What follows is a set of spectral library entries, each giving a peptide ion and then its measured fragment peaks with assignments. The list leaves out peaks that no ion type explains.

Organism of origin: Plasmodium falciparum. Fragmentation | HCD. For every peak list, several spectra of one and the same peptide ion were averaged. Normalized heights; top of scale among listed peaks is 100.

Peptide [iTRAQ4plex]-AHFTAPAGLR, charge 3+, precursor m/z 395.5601
513.315 | 100 <y5>
292.160 | 70 <b4-H2O²⁺>
416.262 | 58 <y4>
353.205 | 53 <b2>
257.161 | 50 <y5²⁺>
175.119 | 37 <y1>
301.165 | 27 <b4²⁺>
345.225 | 23 <y3>
584.353 | 20 <y6>
110.072 | 20 <immonium H>
278.162 | 17 <y8³⁺>
141.102 | 16 <int(AP-CO)>
226.119 | 16 <int(PAG)>
158.093 | 15 <y1-NH3>
583.312 | 14 <b4-H2O>
145.109 | 12 <intact tag>
169.097 | 12 <int(AP)>
250.641 | 10 <b3²⁺>
325.210 | 10 <a2>
496.289 | 10 <y5-NH3>
177.106 | 8 <b2²⁺>
685.401 | 8 <y7>
336.684 | 8 <b5²⁺>
328.199 | 7 <y3-NH3>
500.275 | 7 <b3>
399.236 | 7 <y4-NH3>
231.113 | 6 <int(FT-H2O)>
216.147 | 5 <b1>
339.204 | 5 <int(PAGL)>
472.281 | 5 <a3>
271.177 | 4 <y2-NH3>
285.135 | 3 <int(HF)>
145.098 | 3 <int(TA-CO)>
288.203 | 3 <y2>
221.129 | 2 <int(FT-CO)>
249.124 | 2 <int(FT)>
257.139 | 2 <int(HF-CO)>
157.109 | 2 <y1-H2O>
567.326 | 1 <y6-NH3>
173.093 | 1 <int(TA)>
How sure: confident

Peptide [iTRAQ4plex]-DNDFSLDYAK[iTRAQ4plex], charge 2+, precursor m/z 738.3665
291.215 | 100 <y1>
489.207 | 59 <b3>
525.315 | 41 <y3>
362.253 | 28 <y2>
136.076 | 26 <immonium Y>
640.344 | 18 <y4>
145.108 | 17 <intact tag>
840.459 | 13 <y6>
636.273 | 13 <b4>
951.422 | 8 <b7>
753.428 | 8 <y5>
608.281 | 7 <a4>
472.181 | 6 <b3-NH3>
How sure: confident

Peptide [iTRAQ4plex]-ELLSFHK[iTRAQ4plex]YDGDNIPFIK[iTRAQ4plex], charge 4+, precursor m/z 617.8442
648.422 | 100 <y4>
291.215 | 87 <y1>
404.300 | 72 <y2>
551.369 | 43 <y3>
854.434 | 42 <b12²⁺>
569.958 | 41 <b12³⁺>
531.944 | 27 <b11³⁺>
217.134 | 20 <int(PF-CO)>
145.108 | 17 <intact tag>
387.237 | 15 <b2>
797.413 | 14 <b11²⁺>
500.322 | 14 <b3>
711.389 | 13 <b9²⁺>
274.152 | 13 <b1>
245.129 | 12 <int(PF)>
572.344 | 11 <b7²⁺>
110.072 | 11 <immonium H>
569.342 | 11 <b4-H2O>
136.076 | 11 <immonium Y>
474.595 | 10 <b9³⁺>
324.715 | 9 <y4²⁺>
587.355 | 7 <b4>
716.412 | 7 <b5-H2O>
246.157 | 5 <a1>
472.326 | 5 <a3>
845.924 | 4 <b12-NH3²⁺>
653.876 | 4 <b8²⁺>
436.247 | 3 <b6²⁺>
381.897 | 3 <b7³⁺>
734.421 | 2 <b5>
359.242 | 2 <a2>
493.601 | 2 <b10³⁺>
688.356 | 2 <int(HK[iTRAQ4plex]YD)>
How sure: confident

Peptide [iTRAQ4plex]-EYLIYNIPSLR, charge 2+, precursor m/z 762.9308
550.301 | 100 <b3>
862.480 | 98 <y7>
975.565 | 67 <y8>
437.216 | 65 <b2>
274.153 | 56 <b1>
472.289 | 50 <y4>
175.119 | 41 <y1>
145.108 | 41 <intact tag>
663.385 | 39 <b4>
1251.713 | 39 <y10>
455.262 | 38 <y4-NH3>
1088.649 | 36 <y9>
699.417 | 33 <y6>
136.076 | 32 <immonium Y>
246.157 | 30 <a1>
522.306 | 30 <a3>
585.374 | 15 <y5>
754.422 | 12 <parent-NH3²⁺>
940.490 | 12 <b6>
201.124 | 11 <int(SL)>
826.445 | 10 <b5>
391.199 | 10 <int(IYN)>
409.220 | 10 <a2>
185.093 | 9 <int(PS)>
271.177 | 7 <y2-NH3>
1053.581 | 7 <b7>
277.155 | 7 <int(YL)>
227.175 | 6 <int(LI)>
278.113 | 6 <int(YN)>
173.128 | 6 <int(SL-CO)>
How sure: confident

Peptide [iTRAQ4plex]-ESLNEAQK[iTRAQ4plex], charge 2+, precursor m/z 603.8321
291.215 | 100 <y1>
490.311 | 74 <y3>
595.322 | 72 <parent-NH3²⁺>
933.515 | 69 <y7>
733.398 | 65 <y5>
594.828 | 50 <parent-H2O²⁺>
717.355 | 45 <b5>
145.107 | 45 <intact tag>
588.313 | 44 <b4>
274.151 | 41 <b1>
619.354 | 36 <y4>
402.247 | 32 <y2-NH3>
361.185 | 31 <b2>
446.274 | 30 <a3>
474.269 | 30 <b3>
788.393 | 27 <b6>
246.155 | 27 <a1>
419.274 | 23 <y2>
846.483 | 23 <y6>
601.345 | 18 <y4-H2O>
401.264 | 16 <y2-H2O>
456.258 | 12 <b3-H2O>
716.370 | 11 <y5-NH3>
689.361 | 10 <a5>
699.344 | 9 <b5-H2O>
244.093 | 6 <int(NE)>
228.135 | 6 <int(LN)>
343.173 | 6 <b2-H2O>
560.318 | 6 <a4>
333.189 | 5 <a2>
915.505 | 3 <y7-H2O>
183.113 | 2 <int(SL-H2O)>
315.130 | 2 <int(NEA)>
173.129 | 2 <int(SL-CO)>
226.083 | 2 <int(NE-H2O)>
473.286 | 2 <y3-NH3>
201.123 | 2 <int(SL)>
829.458 | 2 <y6-NH3>
771.366 | 2 <b6-NH3>
570.303 | 2 <b4-H2O>
How sure: confident